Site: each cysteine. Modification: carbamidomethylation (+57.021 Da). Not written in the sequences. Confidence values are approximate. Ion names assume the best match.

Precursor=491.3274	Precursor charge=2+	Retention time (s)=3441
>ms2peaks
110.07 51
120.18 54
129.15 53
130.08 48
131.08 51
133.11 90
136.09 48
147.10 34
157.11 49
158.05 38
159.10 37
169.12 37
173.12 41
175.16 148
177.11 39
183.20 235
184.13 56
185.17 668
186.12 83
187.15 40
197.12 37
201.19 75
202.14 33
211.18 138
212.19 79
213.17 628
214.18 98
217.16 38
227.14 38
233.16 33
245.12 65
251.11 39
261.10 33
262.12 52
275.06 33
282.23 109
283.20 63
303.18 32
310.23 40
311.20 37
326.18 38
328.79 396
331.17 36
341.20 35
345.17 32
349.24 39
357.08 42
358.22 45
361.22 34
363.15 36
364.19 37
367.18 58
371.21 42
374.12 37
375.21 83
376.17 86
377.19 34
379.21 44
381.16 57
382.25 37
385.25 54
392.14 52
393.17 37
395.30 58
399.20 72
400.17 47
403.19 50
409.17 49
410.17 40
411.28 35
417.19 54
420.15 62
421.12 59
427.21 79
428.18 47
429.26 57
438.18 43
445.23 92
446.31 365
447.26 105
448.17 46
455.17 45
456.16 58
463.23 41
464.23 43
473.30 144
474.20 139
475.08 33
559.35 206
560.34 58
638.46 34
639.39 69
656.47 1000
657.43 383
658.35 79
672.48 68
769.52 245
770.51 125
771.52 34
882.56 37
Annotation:
mz,ion
175.16,y1 +R
262.12,y2 +S
375.21,y3 +L
446.31,y4 +A
559.35,y5 +I
656.47,y6 +P
328.79,y6 2+
769.52,y7 +L
882.56,y8 +L
213.17,b2 +VL
326.18,b3 +L
157.11,y1-H2O
245.12,y2-NH3
358.22,y3-NH3
429.26,y4-NH3
638.46,y6-H2O
639.39,y6-NH3
185.17,a2
447.26,y4 iso1
560.34,y5 iso1
657.43,y6 iso1
770.51,y7 iso1
Putative peptide: VLLPIALSR 99%
Formula: C46H84N12O11
Calculated mass: 980.6383 Da
Mass error: +2.0 ppm
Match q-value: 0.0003
From protein: Uncharacterized protein (Tb05.27M3.474, Q57Z60)
Position in protein: 4274-4282

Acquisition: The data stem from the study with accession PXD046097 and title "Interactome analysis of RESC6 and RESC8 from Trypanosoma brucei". The sample was sourced from Trypanosoma brucei. The sample: strain: procyclic form 29-13; material: mitochondrial extract; extract: streptavidin pulldown of biotinylated proteins; genotype: RESC6-TurboID, RESC14 RNAi. Protease for the digest: trypsin. Fragmentation by HCD; spectra measured on Orbitrap Fusion Lumos. Fragment tolerance: 0.5 m/z.